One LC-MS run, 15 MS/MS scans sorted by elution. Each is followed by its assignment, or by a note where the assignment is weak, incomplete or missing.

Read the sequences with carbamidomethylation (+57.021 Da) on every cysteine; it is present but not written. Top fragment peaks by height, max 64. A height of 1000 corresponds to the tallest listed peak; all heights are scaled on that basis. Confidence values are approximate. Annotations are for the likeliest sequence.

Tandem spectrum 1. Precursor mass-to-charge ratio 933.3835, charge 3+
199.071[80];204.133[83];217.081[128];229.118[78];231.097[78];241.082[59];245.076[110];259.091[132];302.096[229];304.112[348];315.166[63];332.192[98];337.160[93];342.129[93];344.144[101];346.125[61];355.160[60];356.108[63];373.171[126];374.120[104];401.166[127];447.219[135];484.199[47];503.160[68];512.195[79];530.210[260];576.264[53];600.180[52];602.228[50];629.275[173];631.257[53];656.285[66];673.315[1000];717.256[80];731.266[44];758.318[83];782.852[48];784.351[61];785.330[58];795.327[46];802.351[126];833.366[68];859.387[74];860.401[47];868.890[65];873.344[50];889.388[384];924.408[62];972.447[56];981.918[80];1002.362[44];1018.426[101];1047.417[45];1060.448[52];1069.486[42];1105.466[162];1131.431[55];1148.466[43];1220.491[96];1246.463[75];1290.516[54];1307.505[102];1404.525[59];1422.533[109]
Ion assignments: nothing assigned
Peptide call: none found

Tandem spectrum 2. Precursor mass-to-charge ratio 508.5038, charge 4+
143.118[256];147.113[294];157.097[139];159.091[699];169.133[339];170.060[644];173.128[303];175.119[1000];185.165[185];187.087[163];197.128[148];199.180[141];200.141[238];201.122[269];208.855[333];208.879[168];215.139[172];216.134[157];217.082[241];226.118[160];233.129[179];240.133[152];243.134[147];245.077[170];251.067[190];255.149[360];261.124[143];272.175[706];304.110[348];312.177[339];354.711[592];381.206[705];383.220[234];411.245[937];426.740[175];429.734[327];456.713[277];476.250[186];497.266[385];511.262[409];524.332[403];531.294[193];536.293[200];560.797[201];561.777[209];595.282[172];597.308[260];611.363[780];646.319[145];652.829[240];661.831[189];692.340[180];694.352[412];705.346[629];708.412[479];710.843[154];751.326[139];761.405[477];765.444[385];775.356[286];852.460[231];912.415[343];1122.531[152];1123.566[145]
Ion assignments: nothing assigned
Peptide call: not identified

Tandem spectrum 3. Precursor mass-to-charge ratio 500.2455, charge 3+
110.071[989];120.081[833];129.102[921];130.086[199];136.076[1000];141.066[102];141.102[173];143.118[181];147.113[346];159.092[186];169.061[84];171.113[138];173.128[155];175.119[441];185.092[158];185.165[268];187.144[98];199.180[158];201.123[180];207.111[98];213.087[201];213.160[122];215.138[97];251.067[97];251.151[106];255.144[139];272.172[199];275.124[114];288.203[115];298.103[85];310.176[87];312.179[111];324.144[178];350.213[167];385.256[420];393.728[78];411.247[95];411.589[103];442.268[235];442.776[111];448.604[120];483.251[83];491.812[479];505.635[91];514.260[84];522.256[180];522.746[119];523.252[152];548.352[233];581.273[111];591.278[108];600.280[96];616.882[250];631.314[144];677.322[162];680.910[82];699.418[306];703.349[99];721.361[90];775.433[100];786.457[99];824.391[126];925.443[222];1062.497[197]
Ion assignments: nothing assigned
Peptide call: no reliable match

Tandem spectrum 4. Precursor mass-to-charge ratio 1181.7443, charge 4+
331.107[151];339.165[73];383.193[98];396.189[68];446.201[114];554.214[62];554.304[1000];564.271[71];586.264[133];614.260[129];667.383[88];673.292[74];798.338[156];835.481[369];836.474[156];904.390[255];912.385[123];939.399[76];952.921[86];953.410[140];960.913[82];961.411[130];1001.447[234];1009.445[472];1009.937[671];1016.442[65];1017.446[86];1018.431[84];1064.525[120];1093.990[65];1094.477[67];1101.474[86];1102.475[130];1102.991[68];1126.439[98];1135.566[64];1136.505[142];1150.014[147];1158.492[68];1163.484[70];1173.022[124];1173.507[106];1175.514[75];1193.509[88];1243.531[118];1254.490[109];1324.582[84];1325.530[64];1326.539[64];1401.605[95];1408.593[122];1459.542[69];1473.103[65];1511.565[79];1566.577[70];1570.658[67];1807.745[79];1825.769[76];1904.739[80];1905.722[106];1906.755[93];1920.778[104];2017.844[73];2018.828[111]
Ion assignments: nothing assigned
Peptide call: unknown

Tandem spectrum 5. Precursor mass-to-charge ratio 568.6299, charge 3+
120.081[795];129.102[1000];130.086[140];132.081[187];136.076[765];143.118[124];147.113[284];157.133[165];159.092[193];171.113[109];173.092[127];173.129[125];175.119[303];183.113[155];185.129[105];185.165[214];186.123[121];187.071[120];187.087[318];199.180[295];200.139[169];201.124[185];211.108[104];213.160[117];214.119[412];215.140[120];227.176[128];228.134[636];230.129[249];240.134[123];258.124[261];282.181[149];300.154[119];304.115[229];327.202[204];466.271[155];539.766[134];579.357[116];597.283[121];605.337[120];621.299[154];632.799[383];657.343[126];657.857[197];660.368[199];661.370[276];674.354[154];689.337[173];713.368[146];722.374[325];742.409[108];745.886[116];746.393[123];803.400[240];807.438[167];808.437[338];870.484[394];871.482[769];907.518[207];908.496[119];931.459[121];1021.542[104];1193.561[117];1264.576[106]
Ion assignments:
m/z 175.119: y1
m/z 539.766: y8²⁺
m/z 689.337: y10²⁺
m/z 745.886: y11²⁺
m/z 214.119: b2
m/z 327.202: b3
m/z 657.343: y5-H2O
m/z 186.123: a2
m/z 159.092: immonium W
m/z 746.393: y11²⁺ isotope
Peptide call: NVIWLDKCTNVWR
Estimated confidence: very weak, 30%
Close rivals: anything else [moderate, 70%]

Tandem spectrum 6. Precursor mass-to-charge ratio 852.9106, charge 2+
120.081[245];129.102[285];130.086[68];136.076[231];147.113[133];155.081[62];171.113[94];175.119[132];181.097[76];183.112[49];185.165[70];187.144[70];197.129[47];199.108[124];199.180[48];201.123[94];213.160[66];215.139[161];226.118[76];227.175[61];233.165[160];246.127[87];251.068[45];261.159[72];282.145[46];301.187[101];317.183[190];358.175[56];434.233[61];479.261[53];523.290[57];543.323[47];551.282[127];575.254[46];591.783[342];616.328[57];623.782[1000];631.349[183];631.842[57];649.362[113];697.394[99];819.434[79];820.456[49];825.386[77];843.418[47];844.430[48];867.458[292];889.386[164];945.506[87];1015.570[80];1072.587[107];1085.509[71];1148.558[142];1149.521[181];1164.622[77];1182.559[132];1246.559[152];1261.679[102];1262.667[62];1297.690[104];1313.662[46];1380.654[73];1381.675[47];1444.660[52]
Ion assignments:
m/z 175.119: y1
m/z 889.386: y7
m/z 575.254: y9²⁺
m/z 1246.559: y10
m/z 623.782: y10²⁺
m/z 1444.660: y12
m/z 261.159: b2
m/z 825.386: y7-CH4SO
m/z 1085.509: y9-CH4SO
m/z 1182.559: y10-CH4SO
m/z 591.783: y10-CH4SO²⁺
m/z 1380.654: y12-CH4SO
m/z 233.165: a2
m/z 358.175: int PPY
m/z 120.081: immonium F
m/z 136.076: immonium Y
Peptide call: FIPTPPYPSYM[+15.9949]YGR
Estimated confidence: moderate, 75%
Close rivals: anything else [very weak, 25%]

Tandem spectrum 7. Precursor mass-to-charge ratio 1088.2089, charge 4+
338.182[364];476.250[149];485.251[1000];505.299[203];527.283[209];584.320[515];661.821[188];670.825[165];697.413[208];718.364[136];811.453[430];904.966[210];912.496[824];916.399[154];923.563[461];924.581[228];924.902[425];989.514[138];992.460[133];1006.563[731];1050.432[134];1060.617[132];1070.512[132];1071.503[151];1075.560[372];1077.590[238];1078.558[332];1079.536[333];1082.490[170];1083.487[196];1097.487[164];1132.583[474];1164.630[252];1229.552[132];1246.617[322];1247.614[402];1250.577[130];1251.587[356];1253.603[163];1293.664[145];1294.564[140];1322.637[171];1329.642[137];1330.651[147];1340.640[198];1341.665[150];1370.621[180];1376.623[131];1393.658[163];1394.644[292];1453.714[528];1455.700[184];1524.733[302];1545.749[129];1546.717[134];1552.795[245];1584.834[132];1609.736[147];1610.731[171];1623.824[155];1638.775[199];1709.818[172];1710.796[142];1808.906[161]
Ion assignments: nothing assigned
Peptide call: unassigned

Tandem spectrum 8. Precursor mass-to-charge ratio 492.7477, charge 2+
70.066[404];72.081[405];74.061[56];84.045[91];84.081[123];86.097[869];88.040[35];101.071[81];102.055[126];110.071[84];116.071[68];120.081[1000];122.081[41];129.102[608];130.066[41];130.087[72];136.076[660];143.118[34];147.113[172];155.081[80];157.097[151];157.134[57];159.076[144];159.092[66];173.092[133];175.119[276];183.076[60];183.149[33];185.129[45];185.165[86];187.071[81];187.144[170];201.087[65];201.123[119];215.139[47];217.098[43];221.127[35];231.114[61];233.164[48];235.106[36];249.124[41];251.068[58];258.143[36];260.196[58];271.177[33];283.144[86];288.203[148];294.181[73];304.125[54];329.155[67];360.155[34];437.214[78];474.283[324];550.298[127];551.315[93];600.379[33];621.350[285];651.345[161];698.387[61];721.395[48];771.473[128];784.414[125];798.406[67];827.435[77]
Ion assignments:
m/z 175.119: y1
m/z 288.203: y2
m/z 474.283: y3
m/z 621.350: y4
m/z 784.414: y5
m/z 201.087: b2
m/z 271.177: y2-NH3
m/z 183.076: b2-H2O
m/z 102.055: a1
m/z 173.092: a2
m/z 235.106: int AY
m/z 84.045: immonium E-H2O
m/z 86.097: immonium L/I
m/z 120.081: immonium F
m/z 136.076: immonium Y
m/z 159.092: immonium W
Peptide call: EAYFWLR
Estimated confidence: moderate, 80%
Close rivals: anything else [very weak, 20%]

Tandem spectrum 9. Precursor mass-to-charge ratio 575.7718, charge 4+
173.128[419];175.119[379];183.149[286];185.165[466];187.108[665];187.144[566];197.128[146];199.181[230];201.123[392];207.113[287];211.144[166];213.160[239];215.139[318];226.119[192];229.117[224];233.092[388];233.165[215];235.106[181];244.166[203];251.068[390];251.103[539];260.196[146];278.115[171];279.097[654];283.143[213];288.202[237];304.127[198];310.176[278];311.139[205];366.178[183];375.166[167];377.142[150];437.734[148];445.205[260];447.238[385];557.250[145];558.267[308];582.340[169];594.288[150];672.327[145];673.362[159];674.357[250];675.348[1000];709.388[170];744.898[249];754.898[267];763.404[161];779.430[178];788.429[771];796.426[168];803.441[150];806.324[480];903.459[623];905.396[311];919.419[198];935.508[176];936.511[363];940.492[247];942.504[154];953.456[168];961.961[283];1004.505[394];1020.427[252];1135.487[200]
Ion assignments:
m/z 310.176: y2
m/z 447.238: y3
m/z 675.348: y5
m/z 788.429: y6
m/z 903.459: y7
m/z 1004.505: y8
m/z 961.961: y17²⁺
m/z 279.097: b2
m/z 558.267: y4-H2O
m/z 953.456: y17-NH3²⁺
m/z 251.103: a2
m/z 366.178: int VEH
Peptide call: YDVGGGEKFDDLTDLVEHYK
Estimated confidence: strong, 90%

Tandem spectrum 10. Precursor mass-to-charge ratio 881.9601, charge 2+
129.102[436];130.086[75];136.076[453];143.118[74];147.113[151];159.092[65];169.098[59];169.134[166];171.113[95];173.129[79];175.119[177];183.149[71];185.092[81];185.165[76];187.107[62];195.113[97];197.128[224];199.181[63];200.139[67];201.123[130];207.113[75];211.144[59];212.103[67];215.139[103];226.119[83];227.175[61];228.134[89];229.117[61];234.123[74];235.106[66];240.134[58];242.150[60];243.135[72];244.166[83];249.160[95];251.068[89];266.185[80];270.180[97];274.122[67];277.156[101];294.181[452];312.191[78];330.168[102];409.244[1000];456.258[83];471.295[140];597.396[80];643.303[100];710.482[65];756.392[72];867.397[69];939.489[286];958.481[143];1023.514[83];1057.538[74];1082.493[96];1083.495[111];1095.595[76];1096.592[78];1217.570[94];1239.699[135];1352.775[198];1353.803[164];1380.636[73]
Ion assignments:
m/z 175.119: y1
m/z 958.481: y8
m/z 1057.538: y9
m/z 1217.570: y10
m/z 1380.636: y11
m/z 171.113: b2
m/z 270.180: b3
m/z 143.118: a2
m/z 136.076: immonium Y
Peptide call: GIVLYCVGCEPNILR
Estimated confidence: moderate, 80%
Close rivals: anything else [very weak, 20%]

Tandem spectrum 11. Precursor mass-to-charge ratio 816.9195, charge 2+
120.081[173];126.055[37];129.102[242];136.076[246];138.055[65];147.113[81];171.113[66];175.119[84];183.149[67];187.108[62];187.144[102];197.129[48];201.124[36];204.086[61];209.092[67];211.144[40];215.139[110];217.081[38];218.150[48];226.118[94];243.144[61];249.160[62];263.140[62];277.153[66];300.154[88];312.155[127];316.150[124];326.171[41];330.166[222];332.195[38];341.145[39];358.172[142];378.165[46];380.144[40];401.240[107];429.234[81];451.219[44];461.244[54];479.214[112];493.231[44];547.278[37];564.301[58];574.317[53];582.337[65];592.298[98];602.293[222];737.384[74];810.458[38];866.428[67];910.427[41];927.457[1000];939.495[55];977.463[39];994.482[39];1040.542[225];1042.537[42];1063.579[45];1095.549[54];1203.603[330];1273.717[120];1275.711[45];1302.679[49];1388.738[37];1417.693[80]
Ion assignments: nothing assigned
Peptide call: unidentified
Several fragments fit a peptide of similar m/z: ITDVYIPLDYYTR, 2+, precursor 816.42. Ions: y1 175.119, b2 215.139, b3 330.166, b4 429.234, b5 592.298, y4 602.293, y7 927.457, y8 1040.542, y9 1203.603, y10 1302.679, y11 1417.693

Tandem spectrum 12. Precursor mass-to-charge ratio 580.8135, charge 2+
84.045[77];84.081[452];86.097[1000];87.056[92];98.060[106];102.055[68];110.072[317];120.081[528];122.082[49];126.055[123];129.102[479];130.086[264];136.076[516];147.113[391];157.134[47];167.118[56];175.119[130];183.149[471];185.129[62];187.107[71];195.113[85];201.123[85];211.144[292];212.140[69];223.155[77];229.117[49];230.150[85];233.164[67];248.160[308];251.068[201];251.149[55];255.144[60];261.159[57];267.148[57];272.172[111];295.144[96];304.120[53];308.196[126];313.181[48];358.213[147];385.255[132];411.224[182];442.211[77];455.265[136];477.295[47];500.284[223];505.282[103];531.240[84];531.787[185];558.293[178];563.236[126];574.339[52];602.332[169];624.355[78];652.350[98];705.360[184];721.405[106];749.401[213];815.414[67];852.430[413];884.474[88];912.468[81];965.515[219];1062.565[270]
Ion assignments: nothing assigned
Peptide call: unknown

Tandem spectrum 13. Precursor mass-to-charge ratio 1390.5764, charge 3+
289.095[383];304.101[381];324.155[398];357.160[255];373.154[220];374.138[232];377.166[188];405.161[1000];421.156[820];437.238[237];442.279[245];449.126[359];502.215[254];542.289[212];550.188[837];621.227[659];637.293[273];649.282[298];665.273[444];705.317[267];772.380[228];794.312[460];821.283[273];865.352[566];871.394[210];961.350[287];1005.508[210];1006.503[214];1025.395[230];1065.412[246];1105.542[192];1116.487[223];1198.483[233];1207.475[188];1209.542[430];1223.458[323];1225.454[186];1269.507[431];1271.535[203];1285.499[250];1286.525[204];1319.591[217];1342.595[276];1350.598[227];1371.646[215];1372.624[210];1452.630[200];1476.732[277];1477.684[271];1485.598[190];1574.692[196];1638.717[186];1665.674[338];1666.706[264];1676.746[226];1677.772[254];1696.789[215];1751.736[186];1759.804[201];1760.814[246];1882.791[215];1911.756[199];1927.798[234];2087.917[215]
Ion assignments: nothing assigned
Peptide call: unassigned

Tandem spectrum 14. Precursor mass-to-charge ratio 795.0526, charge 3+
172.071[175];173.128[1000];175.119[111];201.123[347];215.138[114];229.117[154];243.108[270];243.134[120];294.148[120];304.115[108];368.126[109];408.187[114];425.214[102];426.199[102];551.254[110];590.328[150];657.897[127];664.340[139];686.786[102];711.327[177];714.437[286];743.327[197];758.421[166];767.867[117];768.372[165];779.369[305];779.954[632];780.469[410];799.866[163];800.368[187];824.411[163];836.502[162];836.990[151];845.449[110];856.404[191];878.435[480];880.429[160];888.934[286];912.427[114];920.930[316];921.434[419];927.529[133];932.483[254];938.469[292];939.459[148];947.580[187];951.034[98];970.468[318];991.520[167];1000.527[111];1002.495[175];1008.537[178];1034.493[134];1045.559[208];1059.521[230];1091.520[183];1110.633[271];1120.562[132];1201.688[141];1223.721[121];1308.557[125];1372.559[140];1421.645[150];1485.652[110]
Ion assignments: nothing assigned
Peptide call: not identified

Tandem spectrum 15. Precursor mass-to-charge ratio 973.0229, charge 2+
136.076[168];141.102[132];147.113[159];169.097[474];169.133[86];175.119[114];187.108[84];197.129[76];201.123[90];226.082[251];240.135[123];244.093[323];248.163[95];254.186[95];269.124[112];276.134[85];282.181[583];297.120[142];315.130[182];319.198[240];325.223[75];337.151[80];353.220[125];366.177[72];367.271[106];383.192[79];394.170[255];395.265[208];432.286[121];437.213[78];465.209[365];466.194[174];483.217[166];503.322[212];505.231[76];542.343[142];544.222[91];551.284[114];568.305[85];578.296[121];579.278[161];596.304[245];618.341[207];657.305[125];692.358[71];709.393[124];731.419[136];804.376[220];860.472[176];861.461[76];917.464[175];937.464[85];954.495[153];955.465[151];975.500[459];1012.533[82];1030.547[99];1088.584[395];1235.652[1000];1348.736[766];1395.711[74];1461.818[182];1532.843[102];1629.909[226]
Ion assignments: nothing assigned
Peptide call: unknown
Several fragments fit a peptide of similar m/z: ENAPAIIFIDEIDAIATK, 2+, precursor 972.52. Ions: y1 147.113, b2 244.093, b3 315.130, y3 319.198, b5 483.217, y5 503.322, b6 596.304, y6 618.341, y8 860.472, y9 975.500, y10 1088.584, y11 1235.652, y12 1348.736, y13 1461.818, y15 1629.909

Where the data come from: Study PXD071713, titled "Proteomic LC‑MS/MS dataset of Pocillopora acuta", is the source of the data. Derived from Pocillopora acuta. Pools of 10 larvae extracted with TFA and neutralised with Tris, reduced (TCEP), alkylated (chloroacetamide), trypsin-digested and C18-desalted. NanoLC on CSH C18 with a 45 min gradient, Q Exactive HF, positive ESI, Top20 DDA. Protein digestion was performed with trypsin. Instrument used: Q Exactive HF. Fragmentation used: HCD.